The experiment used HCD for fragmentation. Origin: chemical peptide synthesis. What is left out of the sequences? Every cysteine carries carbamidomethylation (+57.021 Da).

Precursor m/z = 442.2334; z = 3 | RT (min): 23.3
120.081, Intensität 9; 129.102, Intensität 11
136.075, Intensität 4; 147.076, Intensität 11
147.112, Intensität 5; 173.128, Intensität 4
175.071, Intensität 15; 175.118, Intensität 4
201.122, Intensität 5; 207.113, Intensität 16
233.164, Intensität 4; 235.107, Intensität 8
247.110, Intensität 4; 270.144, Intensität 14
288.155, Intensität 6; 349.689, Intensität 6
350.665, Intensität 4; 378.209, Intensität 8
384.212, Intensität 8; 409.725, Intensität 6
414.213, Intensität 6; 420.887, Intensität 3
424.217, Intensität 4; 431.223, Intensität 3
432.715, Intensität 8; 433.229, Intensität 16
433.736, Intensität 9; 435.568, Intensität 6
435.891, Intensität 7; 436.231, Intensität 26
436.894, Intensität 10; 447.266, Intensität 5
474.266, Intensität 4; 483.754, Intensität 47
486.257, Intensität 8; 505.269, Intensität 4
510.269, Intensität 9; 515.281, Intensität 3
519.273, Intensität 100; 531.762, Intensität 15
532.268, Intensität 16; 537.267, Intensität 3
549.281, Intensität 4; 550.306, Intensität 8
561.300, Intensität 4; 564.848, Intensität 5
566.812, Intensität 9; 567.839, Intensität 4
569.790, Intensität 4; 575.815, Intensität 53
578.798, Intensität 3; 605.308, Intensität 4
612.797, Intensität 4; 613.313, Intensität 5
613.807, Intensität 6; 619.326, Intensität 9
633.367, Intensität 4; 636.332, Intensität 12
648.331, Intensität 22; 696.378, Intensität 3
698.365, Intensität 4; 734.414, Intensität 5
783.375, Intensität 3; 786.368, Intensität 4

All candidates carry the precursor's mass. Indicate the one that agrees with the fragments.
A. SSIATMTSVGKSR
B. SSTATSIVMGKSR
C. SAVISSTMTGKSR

SSIATMTSVGKSR, candidate A. b and y ions matched to peaks: 11 for A, 7 for B and 4 for C.

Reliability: 99%
Annotated peaks:
m/z 147.076: a2
m/z 173.128: int(SI-CO)
m/z 175.071: b2
m/z 175.118: y1
m/z 201.122: int(SI)
m/z 270.144: b3-H2O
m/z 288.155: b3
m/z 384.212: y11³⁺
m/z 433.229: y8²⁺
m/z 436.231: precursor-H2O³⁺
m/z 447.266: y4
m/z 483.754: y9²⁺
m/z 510.269: y10-H2O²⁺
m/z 519.273: y10²⁺
m/z 566.812: y11-H2O²⁺
m/z 575.815: y11²⁺
m/z 619.326: y12²⁺
m/z 633.367: y6
m/z 734.414: y7